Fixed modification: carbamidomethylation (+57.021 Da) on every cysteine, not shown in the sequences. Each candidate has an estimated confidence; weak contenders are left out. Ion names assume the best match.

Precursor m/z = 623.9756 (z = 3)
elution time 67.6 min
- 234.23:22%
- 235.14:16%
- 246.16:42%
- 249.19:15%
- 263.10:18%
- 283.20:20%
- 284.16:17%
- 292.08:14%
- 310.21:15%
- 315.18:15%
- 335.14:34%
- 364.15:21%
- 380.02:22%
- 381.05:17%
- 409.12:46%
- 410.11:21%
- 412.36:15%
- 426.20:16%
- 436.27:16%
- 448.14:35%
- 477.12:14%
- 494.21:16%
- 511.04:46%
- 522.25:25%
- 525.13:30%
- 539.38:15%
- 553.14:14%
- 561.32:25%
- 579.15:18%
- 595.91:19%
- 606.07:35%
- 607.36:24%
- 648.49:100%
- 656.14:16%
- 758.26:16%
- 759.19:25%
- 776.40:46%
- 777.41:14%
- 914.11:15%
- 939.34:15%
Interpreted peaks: 234.23 [y2], 335.14 [y3], 448.14 [y4], 561.32 [y5], 648.49 [y6], 776.40 [y7], 939.34 [y8], 246.16 [b2], 409.12 [b3], 522.25 [b4], 494.21 [a4], 777.41 [y7 M+1]
Proposed sequence: MNYLFDFYQSLLTSK (confident, 99%)
Formula: C88H128N18O25S; Calculated mass: 1868.9019 Da; Error: +1.7 ppm; Protein: UPF0122 protein YlxM (ylxM, P37104); Stretches of unproven order: M1-N2, F5-F7, S14-K15

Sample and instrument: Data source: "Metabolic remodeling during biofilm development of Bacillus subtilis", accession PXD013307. Source species: Bacillus subtilis subsp. subtilis NCIB 3610 = ATCC 6051 = DSM 10. Experimental condition: strain: NCIB 3610; material: pellicle biofilm cells; time: 32 h. The proteins underwent trypsin digestion. Fragmented by HCD. Fragment masses are of low resolution, good to about 0.5 m/z.